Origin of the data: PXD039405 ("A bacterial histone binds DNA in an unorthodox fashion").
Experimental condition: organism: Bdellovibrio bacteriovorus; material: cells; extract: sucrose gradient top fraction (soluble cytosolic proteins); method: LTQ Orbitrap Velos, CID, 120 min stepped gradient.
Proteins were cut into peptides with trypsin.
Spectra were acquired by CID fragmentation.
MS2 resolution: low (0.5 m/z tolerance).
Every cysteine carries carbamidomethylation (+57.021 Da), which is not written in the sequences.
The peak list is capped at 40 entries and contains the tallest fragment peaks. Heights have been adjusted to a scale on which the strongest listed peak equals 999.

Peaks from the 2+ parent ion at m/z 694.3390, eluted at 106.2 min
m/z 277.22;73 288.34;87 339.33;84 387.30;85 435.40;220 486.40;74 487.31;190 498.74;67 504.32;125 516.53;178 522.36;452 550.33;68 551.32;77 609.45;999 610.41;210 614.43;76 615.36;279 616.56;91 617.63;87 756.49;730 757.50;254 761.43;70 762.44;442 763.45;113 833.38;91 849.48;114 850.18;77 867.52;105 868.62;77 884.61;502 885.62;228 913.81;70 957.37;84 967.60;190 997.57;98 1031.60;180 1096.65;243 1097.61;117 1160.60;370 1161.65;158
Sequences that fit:
#1 QVEM[Oxidation]QFSSFLR 0.99
Molecular formula: C61H94N16O19S | Mass error: +2.3 ppm | Bonds covered: 8 of 10 | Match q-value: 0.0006 | Protein's organism: Bdellovibrio bacteriovorus | Neutral mass: 1386.663 Da | Order not shown by the fragments: Q1-V2, L10-R11
Peaks accounted for:
y(2): 288.34
b(3)-H2O: 339.33
y(3): 435.40
b(4)-H2O: 486.40
b(4)-NH3: 487.31
b(4): 504.32
y(8)²⁺: 516.53
y(4): 522.36
y(5): 609.45
y(5) M+1: 610.41
b(5)-H2O: 614.43
b(5)-NH3: 615.36
b(5)-NH3 M+1: 616.56
y(6): 756.49
y(6) M+1: 757.50
b(6)-H2O: 761.43
b(6)-NH3: 762.44
b(6)-NH3 M+1: 763.45
b(7)-NH3: 849.48
y(7)-NH3: 867.52
y(7): 884.61
y(7) M+1: 885.62
y(8): 1031.60
y(9): 1160.60
y(9) M+1: 1161.65